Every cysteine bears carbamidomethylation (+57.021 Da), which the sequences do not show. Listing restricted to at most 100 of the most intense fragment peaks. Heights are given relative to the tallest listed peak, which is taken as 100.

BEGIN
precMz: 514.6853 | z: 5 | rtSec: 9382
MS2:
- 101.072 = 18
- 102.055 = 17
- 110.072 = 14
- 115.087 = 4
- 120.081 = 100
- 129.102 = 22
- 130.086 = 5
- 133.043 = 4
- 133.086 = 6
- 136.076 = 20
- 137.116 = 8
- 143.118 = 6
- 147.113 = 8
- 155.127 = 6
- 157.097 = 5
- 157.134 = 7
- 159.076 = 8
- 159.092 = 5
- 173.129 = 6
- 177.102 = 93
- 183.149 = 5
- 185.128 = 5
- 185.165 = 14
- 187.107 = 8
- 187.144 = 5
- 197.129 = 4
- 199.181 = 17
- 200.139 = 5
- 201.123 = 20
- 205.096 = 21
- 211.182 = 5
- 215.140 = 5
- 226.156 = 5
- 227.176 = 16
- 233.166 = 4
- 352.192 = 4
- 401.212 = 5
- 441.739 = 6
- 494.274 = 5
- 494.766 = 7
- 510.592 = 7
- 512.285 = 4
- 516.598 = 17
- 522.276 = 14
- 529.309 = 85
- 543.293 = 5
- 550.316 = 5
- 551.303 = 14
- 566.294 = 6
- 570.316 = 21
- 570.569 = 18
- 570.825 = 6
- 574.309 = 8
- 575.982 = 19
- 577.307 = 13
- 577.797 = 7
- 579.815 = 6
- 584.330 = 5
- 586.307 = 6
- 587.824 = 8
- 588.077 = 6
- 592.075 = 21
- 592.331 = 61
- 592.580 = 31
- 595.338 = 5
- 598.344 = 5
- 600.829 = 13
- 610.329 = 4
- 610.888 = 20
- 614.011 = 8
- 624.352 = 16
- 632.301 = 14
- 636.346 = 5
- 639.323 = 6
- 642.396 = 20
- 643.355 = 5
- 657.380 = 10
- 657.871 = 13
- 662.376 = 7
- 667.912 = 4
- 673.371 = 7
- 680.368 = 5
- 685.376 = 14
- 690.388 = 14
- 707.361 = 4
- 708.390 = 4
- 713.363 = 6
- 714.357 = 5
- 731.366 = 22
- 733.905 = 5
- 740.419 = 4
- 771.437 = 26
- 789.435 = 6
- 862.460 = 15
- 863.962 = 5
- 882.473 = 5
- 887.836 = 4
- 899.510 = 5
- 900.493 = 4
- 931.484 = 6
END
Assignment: GFSPKDVLVRWLQGSQELPREK
Match confidence: almost certain
Other possibilities: nothing close
Molecular formula: C116H185N33O33
Calculated monoisotopic mass: 2568.3813 Da
Precursor error: +3.4 ppm
Residues the ladder does not order: G1-F2, S3-D6, V9-R10, G14-Q16, P19-E21
Labelled peaks: 101.072 immonium Q, 102.055 immonium E, 120.081 immonium F, 129.102 y1-H2O, 130.086 y1-NH3, 147.113 y1, 159.092 immonium W, 177.102 a2, 205.096 b2, 226.156 internal PK, 441.739 y7-NH3++, 512.285 y4-NH3, 522.276 y9++, 529.309 y4, 550.316 b10++, 575.982 y14+++, 577.307 y10-H2O++, 577.797 y10-NH3++, 584.330 internal RWLQ, 586.307 y10++, 632.301 b6, 642.396 y5, 643.355 b11++, 713.363 b7-H2O, 714.357 b7-NH3, 731.366 b7, 771.437 y6, 882.473 y7-NH3

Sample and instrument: The origin of the sample is Homo sapiens. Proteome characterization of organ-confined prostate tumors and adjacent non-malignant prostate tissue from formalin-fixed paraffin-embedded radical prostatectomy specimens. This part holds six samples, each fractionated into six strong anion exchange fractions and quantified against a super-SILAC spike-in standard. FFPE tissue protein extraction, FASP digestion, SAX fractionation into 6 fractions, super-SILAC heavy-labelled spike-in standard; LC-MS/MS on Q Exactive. Sample conditions: material: prostate tissue, FFPE radical prostatectomy; extract: whole cell protein extract, FASP digest; method: super-SILAC spike-in, SAX fractionation, Q Exactive. The digesting enzyme was trypsin. Precursors were fragmented using HCD.